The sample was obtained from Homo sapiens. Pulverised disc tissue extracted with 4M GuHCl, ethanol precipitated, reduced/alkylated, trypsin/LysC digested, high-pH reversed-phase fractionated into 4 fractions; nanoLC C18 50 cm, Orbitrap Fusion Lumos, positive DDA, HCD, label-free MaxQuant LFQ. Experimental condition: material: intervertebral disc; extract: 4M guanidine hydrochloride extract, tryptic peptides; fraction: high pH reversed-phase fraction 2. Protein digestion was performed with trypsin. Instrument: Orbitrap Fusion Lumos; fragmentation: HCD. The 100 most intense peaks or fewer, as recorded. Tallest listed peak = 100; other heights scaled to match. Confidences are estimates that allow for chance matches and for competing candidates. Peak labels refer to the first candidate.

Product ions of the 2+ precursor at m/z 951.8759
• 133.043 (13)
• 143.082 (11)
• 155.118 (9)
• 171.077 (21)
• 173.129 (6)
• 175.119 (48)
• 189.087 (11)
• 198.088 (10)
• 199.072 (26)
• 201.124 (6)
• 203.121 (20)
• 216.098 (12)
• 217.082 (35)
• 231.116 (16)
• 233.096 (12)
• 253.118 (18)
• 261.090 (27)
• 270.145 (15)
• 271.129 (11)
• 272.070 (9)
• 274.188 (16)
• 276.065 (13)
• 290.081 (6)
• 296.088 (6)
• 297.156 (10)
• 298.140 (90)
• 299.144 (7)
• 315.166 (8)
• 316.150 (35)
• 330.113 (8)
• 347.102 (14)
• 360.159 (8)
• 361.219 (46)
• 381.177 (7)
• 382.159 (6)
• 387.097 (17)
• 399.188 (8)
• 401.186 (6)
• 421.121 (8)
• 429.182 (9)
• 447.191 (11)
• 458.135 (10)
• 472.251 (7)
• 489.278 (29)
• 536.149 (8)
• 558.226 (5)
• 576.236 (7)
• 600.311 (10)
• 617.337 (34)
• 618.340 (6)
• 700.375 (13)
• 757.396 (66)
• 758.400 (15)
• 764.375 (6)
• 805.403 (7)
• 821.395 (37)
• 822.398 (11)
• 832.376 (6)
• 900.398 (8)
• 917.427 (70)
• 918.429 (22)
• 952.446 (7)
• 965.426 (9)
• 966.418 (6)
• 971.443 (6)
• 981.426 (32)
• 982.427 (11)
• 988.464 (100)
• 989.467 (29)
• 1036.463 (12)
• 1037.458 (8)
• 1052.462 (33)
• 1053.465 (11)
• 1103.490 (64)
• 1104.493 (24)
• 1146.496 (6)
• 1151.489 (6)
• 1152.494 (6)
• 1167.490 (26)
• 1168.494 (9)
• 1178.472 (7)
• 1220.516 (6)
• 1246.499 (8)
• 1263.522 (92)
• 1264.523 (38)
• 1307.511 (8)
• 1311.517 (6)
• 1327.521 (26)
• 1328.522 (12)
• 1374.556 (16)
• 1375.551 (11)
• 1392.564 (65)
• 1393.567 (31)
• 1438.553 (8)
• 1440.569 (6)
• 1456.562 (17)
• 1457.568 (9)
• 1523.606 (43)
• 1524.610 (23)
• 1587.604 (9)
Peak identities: 175.119 y1 +R, 274.188 y2 +V, 361.219 y3 +S, 489.278 y4 +Q, 617.337 y5 +Q, 764.375 y6 +M[Oxidation], 821.395 y7 +G, 981.426 y8 +C[Carbamidomethyl], 1052.462 y9 +A, 1167.490 y10 +D, 1327.521 y11 +C[Carbamidomethyl], 1456.562 y12 +E, 1587.604 y13 +M, 217.082 b2 +N[Deamidated]T, 316.150 b3 +V, 447.191 b4 +M, 576.236 b5 +E, 472.251 y4-NH3, 600.311 y5-NH3, 700.375 y6-CH4SO, 757.396 y7-CH4SO, 917.427 y8-CH4SO, 988.464 y9-CH4SO, 1103.490 y10-CH4SO, 1263.522 y11-CH4SO, 1392.564 y12-CH4SO, 1438.553 y12-H2O, 1523.606 y13-CH4SO, 199.072 b2-H2O, 298.140 b3-H2O, 429.182 b4-H2O, 558.226 b5-H2O, 189.087 a2, 297.156 int QSV-H2O, 315.166 int QSV, 347.102 int C[Carbamidomethyl]DA, 360.159 int VME, 421.121 int MEC[Carbamidomethyl], 536.149 int MEC[Carbamidomethyl]D, 133.043 C(cam) immonium, 299.144 b3-H2O isotope, 618.340 y5 isotope, 758.400 y7-CH4SO isotope, 822.398 y7 isotope, 918.429 y8-CH4SO isotope, 982.427 y8 isotope, 989.467 y9-CH4SO isotope, 1053.465 y9 isotope, 1104.493 y10-CH4SO isotope, 1168.494 y10 isotope, 1264.523 y11-CH4SO isotope, 1328.522 y11 isotope, 1393.567 y12-CH4SO isotope, 1457.568 y12 isotope, 1524.610 y13-CH4SO isotope
Proposed peptide: N[Deamidated]TVMEC[Carbamidomethyl]DAC[Carbamidomethyl]GM[Oxidation]QQSVR, probability 98%
Precursor error: -0.2 ppm; Matched intensity: 77%; Cleavages seen: 14 of 15; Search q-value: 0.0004; Taxon: Homo sapiens; Precursor neutral mass: 1901.737 Da